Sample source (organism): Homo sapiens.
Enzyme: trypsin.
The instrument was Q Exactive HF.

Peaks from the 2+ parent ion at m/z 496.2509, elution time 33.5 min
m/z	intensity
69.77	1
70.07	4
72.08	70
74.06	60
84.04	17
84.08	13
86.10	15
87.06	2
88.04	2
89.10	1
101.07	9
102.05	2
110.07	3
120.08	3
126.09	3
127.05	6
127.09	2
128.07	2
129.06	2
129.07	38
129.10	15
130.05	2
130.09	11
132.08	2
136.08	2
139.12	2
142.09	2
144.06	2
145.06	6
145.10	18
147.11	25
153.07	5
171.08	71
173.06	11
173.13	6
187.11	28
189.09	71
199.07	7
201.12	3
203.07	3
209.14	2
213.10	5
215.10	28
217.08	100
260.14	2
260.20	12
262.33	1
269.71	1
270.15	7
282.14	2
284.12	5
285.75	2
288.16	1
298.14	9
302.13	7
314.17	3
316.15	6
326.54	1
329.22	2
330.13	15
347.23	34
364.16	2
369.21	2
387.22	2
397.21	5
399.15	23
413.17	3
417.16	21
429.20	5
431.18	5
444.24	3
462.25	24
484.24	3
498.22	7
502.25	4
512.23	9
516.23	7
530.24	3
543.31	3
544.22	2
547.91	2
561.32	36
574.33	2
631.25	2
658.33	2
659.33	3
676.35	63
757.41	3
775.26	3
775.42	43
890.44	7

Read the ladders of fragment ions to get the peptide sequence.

The uncharged mass of the precursor at m/z 496.2509 (2+) is 990.487 Da.

The y ladder begins at 19.018 (water plus a proton) and is read from the C-terminus:
y1 147.11: +128.09 = K
y2 260.20: +113.09 = L/I
y3 347.23: +87.03 = S
y4 462.25: +115.02 = D
y5 561.32: +99.07 = V
y6 676.35: +115.03 = D
y7 775.42: +99.07 = V
y8 890.44: +115.02 = D
Step from the final y ion to the whole peptide (MH+): 101.05 = T

b series (read from the N-terminus; start 1.007, a proton):
b2 217.08: +216.07 = a mass that would fit D + T, or E + S
b3 316.15: +99.07 = V
b4 431.18: +115.03 = D
b5 530.24: +99.06 = V

matched_peptide = TDVDVDSIK; calculated_mass = 990.487 Da. Telling L from I takes more than these masses.

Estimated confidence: 0.99
Interpreted peaks:
m/z 217.08: b2
m/z 189.09: a2
m/z 72.08: imm V
m/z 676.35: y6
m/z 74.06: a1
m/z 775.42: y7
m/z 561.32: y5
m/z 347.23: y3
m/z 215.10: internal DV
m/z 187.11: internal DV-CO
m/z 147.11: y1
m/z 462.25: y4
m/z 417.16: internal DVDS
m/z 129.10: y1-H2O
m/z 86.10: imm L/I
m/z 330.13: internal DVD
m/z 84.08: imm K-NH3
m/z 260.20: y2
m/z 130.09: y1-NH3
m/z 512.23: b5-H2O
m/z 298.14: b3-H2O
m/z 890.44: y8
m/z 302.13: internal VDS
m/z 199.07: b2-H2O
m/z 173.13: internal SI-CO
m/z 316.15: b3
m/z 284.12: internal VDS-H2O
m/z 429.20: internal DVDV
m/z 431.18: b4
m/z 502.25: a5
m/z 444.24: y4-H2O
m/z 203.07: internal DS
m/z 201.12: internal SI
m/z 530.24: b5
m/z 757.41: y7-H2O
m/z 413.17: b4-H2O
m/z 543.31: y5-H2O
m/z 314.17: internal VDV
m/z 88.04: imm D
m/z 329.22: y3-H2O
m/z 288.16: a3